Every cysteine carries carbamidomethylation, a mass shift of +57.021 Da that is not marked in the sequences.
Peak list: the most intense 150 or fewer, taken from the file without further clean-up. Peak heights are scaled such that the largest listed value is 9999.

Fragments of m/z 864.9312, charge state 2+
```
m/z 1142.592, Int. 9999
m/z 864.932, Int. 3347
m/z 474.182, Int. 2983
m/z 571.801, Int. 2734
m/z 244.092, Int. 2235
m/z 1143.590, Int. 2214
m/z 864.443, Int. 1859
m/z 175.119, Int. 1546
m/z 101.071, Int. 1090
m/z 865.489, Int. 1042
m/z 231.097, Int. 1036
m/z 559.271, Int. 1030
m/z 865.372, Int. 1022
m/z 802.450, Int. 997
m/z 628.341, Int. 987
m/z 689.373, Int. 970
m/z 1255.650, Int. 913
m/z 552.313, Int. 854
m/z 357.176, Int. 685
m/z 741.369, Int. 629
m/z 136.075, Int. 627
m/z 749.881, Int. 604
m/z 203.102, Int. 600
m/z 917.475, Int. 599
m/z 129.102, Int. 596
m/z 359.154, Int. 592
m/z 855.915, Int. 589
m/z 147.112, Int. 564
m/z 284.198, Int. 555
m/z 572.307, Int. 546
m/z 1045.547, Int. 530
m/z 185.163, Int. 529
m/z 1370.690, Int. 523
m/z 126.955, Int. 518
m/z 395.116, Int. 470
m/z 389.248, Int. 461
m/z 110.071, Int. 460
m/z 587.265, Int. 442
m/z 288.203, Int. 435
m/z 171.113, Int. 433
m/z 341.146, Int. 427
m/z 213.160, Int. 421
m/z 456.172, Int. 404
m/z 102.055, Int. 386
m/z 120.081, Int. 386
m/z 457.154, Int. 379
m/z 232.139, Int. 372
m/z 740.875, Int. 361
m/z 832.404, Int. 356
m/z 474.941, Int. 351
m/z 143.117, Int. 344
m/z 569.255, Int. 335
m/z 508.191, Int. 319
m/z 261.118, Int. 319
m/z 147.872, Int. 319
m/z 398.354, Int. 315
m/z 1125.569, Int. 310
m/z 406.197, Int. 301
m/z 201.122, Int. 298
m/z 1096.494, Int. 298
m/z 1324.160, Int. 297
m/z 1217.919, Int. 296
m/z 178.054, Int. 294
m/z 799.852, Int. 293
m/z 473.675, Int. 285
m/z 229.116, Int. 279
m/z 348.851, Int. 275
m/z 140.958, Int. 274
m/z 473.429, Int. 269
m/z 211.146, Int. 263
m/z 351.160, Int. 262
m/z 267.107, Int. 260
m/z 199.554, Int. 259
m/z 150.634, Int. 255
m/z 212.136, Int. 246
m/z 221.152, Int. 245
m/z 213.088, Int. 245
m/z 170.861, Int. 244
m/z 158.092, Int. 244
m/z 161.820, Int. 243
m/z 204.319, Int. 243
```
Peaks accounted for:
mz,ion
101.07,imm. Q
102.06,imm. E
110.07,imm. H
136.08,imm. Y
158.09,y(1)-NH3
175.12,y(1)
201.12,internal-DL-CO
203.10,a(2)
213.09,b(2)-H2O
229.12,internal-DL
231.10,b(2)
244.09,internal-QD
288.20,y(2)
341.15,b(3)-H2O
357.18,internal-QDL
359.15,b(3)
389.25,y(3)
456.17,b(4)-H2O
457.15,b(4)-NH3
474.18,b(4)
552.31,y(4)
559.27,a(5)
569.26,b(5)-H2O
571.80,y(9)++
572.31,y(9)++ iso1
587.27,b(5)
628.34,y(10)++
689.37,y(5)
740.88,y(12)-H2O++
741.37,y(12)-NH3++
749.88,y(12)++
802.45,y(6)
855.92,precursor-H2O++
864.93,precursor++
917.48,y(7)
1045.55,y(8)
1125.57,y(9)-NH3
1142.59,y(9)
1143.59,y(9) iso1
1370.69,y(11)
What it could be:
  TEQDLPQDLHYTIR, very high
Mods: none
Calculated mass: 1727.8479 Da
Cleavages seen: 12 of 13
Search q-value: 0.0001
Measured neutral mass: 1727.848 Da
Stretches of unproven order: T1-E2

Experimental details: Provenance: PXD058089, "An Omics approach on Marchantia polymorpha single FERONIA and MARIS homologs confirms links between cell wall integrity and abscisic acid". Organism: Marchantia polymorpha. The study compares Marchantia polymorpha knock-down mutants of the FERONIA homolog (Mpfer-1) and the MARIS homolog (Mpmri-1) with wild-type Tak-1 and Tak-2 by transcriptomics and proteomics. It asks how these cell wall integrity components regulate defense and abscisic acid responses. Recorded for this sample: run type: fraction series; material: thallus with rhizoids; pooled conditions: Tak-1, Tak-2, Mpfer-1, Mpmri-1; extract: strong cation exchange fractionation; fraction: SCX fraction 7. The sample was digested using trypsin. Setup: Q Exactive Plus, HCD.